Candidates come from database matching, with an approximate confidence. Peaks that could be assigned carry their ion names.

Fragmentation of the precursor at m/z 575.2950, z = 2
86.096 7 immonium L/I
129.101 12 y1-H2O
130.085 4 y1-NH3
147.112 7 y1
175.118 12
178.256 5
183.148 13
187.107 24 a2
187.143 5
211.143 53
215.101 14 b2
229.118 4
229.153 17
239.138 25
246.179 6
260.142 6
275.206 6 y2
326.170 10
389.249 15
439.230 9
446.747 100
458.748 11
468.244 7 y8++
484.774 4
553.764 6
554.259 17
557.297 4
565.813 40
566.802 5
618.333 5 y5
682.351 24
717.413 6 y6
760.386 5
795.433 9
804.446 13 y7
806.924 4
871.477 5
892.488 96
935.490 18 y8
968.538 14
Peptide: DVMSVDIDKK 99%
Mods: none
Theoretical neutral mass: 1148.5747 Da
Precursor error: +0.6 ppm
Matched intensity: 19%
Bonds covered: 6 of 9
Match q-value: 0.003
Specificity: one end was not made by the enzyme

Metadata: Recorded for this sample: organism: Saccharomyces cerevisiae. The peptides result from digestion with trypsin. The peptide ions were fragmented by HCD.